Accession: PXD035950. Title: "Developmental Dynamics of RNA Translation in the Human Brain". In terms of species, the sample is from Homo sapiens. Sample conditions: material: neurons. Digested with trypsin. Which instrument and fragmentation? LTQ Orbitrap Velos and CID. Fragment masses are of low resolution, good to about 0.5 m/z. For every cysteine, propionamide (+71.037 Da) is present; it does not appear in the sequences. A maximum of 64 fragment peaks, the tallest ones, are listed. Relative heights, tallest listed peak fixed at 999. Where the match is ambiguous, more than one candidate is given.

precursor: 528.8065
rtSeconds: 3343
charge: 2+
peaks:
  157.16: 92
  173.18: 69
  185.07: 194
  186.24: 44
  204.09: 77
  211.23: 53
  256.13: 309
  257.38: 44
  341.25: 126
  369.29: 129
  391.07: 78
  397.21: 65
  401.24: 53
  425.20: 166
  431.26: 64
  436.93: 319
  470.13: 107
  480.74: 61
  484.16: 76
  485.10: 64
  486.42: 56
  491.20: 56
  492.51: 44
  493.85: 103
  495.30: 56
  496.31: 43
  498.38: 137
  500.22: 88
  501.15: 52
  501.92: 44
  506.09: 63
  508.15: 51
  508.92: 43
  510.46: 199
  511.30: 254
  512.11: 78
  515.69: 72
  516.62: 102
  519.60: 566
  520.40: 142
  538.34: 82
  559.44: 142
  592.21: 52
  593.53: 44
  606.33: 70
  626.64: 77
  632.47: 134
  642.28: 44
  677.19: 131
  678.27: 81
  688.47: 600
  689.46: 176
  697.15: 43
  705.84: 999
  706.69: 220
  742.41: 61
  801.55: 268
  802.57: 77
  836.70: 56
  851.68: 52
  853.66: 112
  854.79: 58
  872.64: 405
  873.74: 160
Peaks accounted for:
y2+	204.09
y4+	431.26
y5+	559.44
y6+	688.47
y7+	801.55
y8+	872.64
y8++	436.93
b2+	185.07
b3+	256.13
b4+	369.29
b5+	498.38
b6+	626.64
b8+	853.66
a2+	157.16
a4+	341.25
prec-H2O++	519.60
y6+ 13C	689.46
y7+ 13C	802.57
b8+ 13C	854.79
y8+ 13C	873.74
Potential peptides: {"ALAIEQNLGK": 0.99}
Modified residues: none
Elemental formula: C46H81N13O15
Monoisotopic mass: 1055.5975 Da
Intensity explained: 48%
Bonds covered: 6 of 9
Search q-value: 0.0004
Protein match: Microtubule-associated protein 1B (MAP1B, P46821)
Protein's organism: Homo sapiens